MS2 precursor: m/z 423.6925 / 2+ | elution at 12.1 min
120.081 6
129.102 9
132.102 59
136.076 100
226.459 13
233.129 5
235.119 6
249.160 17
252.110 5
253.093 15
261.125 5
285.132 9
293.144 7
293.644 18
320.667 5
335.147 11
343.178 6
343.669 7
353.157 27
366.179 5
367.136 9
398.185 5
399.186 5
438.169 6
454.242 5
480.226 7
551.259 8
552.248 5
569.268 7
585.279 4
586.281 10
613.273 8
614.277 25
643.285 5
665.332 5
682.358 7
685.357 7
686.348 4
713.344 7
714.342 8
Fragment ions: y2 +C[Carbamidomethyl]R at 335.147 | y6++ at 366.179 | y6-H2O at 713.344
Shortlist:
1. DGEIPC[Carbamidomethyl]R 0.85
Mods: carbamidomethylation on C6
Molecular formula: C33H55N11O13S
Calculated mass: 845.3702 Da
Mass error: +0.3 ppm
Backbone bonds with an ion: 2 of 6
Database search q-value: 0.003
Source protein: Disks large-associated protein 3 (DLGAP3, O95886)
Residues: 384-390
Measured neutral mass: 845.370 Da

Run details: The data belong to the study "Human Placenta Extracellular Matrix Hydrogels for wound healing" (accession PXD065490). Origin (species): Homo sapiens. The protease used was trypsin. Instrument for these spectra: Orbitrap Exploris 480.